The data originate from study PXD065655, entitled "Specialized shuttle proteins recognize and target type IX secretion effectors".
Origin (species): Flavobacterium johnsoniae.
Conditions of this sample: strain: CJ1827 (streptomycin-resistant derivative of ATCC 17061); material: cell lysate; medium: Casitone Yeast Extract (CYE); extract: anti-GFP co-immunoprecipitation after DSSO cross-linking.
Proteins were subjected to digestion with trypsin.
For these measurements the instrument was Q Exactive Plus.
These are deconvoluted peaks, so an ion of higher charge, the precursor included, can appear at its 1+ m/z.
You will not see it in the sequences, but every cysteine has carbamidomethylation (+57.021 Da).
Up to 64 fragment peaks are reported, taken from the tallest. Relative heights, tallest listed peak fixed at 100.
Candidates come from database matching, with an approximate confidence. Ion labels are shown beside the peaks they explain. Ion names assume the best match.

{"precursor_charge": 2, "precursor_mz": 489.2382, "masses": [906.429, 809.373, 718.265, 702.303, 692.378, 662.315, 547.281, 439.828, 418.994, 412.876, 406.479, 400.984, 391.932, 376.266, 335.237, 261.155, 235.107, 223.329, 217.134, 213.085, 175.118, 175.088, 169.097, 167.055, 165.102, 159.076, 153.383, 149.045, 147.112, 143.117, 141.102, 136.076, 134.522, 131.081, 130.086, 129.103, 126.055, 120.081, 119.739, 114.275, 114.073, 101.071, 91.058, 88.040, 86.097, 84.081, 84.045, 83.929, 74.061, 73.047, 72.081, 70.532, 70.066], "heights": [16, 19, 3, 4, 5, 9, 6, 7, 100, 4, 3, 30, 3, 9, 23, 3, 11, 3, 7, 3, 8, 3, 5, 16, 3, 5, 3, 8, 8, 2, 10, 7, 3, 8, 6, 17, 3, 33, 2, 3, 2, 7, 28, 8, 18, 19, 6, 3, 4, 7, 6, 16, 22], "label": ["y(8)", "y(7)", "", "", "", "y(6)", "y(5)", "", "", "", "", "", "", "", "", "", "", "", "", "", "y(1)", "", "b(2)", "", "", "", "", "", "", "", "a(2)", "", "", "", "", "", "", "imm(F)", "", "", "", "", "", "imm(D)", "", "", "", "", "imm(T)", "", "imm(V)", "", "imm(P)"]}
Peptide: APFDGTVDR
Match probability: 99%
Could also be: none
Formula: C42H64N12O15; Error: +0.4 ppm; Share of listed intensity explained: 26%; Backbone bonds with an ion: 5 of 8; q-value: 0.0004; Species: Flavobacterium johnsoniae; Measured neutral mass: 976.462 Da; Stretches of unproven order: G5-D8